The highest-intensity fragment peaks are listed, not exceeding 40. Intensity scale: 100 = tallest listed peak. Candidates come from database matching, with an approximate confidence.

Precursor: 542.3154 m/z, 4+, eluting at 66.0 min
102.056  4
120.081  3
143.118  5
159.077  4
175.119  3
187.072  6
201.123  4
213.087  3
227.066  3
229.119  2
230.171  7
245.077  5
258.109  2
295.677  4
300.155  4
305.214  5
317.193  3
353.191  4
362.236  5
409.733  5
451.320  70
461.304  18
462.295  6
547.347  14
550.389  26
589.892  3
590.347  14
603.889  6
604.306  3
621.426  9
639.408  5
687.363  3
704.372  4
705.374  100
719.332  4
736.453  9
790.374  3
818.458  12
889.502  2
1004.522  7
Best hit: (+304.21)-K(+304.21)ADIGIAVADATDAAR, 90%
Modified residues: a TMTpro tag on the N-terminus and a TMTpro tag on K1
Monoisotopic mass: 2165.2301 Da
Error: +1.1 ppm
Intensity explained: 13%
Order taken from the database: K1-D3, I4-G5, A11-D13
Peak labels: y1 at 175.119, whole tag at 305.214, y3 at 317.193, b3 2+ at 462.295, b5 2+ at 547.347, b6 2+ at 603.889, y6 at 604.306, b7 2+ at 639.408, y7 at 719.332, y8 at 790.374
Probable second peptide in the scan: (+304.21)-GVEDLADAVK(+304.21), charge 3, m/z 542.32; its peaks: y1 at 451.320, b2 at 461.304, y2 at 550.389, b3 at 590.347, y3 at 621.426, b4 at 705.374, y4 at 736.453, b5 at 818.458, b6 at 889.502, b7 at 1004.522

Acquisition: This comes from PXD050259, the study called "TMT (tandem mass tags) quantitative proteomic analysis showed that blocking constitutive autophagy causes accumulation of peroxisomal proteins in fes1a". Species: Arabidopsis thaliana. Recorded for this sample: material: seedlings; medium: MS solid medium. Proteolysis was carried out with trypsin. Instrument and fragmentation method: Q Exactive HF, HCD.